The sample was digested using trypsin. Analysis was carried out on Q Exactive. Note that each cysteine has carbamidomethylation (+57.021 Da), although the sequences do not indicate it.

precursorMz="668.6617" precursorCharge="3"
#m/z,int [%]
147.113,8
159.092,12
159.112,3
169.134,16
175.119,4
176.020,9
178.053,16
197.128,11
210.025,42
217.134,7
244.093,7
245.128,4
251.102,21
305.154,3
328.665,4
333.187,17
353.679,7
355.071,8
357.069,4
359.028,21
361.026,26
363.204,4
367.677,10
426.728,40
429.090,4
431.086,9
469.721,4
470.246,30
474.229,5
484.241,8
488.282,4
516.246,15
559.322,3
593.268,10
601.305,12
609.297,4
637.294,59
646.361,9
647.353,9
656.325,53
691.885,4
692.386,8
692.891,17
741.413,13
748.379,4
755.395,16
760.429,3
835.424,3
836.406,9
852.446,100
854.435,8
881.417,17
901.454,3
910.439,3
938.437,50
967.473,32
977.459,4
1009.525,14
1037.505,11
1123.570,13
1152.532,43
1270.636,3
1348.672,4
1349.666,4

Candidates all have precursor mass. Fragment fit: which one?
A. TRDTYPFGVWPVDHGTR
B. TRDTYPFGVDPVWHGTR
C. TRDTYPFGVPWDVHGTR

B
b and y ions with a match: 15 for A, 21 for B and 15 for C.

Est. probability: 0.99
Peaks accounted for: 852.45 = y7, 637.29 = b5, 656.33 = y5, 938.44 = b8, 1152.53 = b10, 426.73 = y7++, 967.47 = y8, 470.25 = y4, 333.19 = y3, 881.42 = b7, 755.40 = y6, 169.13 = int. PV-CO, 516.25 = int. PFGVD, 1123.57 = y10, 159.09 = imm W, 1037.51 = b9, 197.13 = int. PV, 367.68 = b6++, 836.41 = b14++, 484.24 = y8++, 217.13 = int. PF-CO, 474.23 = b4, 469.72 = b8++, 328.67 = y5++, 609.30 = a5, 175.12 = y1, 1349.67 = y12-H2O, 245.13 = int. PF, 835.42 = y7-NH3, 910.44 = a8, 1270.64 = y11